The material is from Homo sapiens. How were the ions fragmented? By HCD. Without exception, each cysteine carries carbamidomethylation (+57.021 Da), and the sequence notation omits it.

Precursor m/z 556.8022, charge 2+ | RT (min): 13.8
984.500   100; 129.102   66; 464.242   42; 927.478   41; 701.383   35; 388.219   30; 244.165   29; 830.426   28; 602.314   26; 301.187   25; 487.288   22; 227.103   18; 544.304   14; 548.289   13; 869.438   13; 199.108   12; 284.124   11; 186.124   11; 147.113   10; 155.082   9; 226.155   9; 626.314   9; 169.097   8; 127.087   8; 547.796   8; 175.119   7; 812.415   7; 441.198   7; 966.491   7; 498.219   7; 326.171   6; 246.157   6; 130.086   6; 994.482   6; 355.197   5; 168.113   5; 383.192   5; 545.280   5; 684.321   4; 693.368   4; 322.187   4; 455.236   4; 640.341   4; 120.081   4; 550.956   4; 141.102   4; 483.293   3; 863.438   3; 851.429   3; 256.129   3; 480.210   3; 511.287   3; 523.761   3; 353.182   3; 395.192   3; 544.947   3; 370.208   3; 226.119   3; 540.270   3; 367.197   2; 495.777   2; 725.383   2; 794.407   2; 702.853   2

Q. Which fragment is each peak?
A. y1 = 147.11, y2 = 244.17, y3 = 301.19, y4 = 388.22, y5 = 487.29, y6 = 602.31, y7 = 701.38, y8 = 830.43, y9 = 927.48, y9++ = 464.24, y10 = 984.50, b2 = 186.12, b5 = 511.29, b6 = 626.31, b7 = 725.38, b8 = 812.42, b9 = 869.44, b10 = 966.49, y1-H2O = 129.10, y1-NH3 = 130.09, y2-H2O = 226.16, y4-H2O = 370.21, y9-H2O++ = 455.24, b2-H2O = 168.11, b2-NH3 = 169.10, b4-NH3 = 395.19, b8-H2O = 794.41, b9-H2O = 851.43, a5 = 483.29, parent-H2O++ = 547.80, parent-NH3++ = 548.29, internal GP-CO = 127.09, internal GP = 155.08, internal PE-CO = 199.11, internal PE = 227.10, internal GPE = 284.12, internal PEV = 326.17, internal GPEV = 383.19, internal PEVD = 441.20, internal PEVDV = 540.27

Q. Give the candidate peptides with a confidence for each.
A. KGPEVDVSGPK, secure, 99%

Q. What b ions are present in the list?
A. b2, b5, b6, b7, b8, b9 and b10.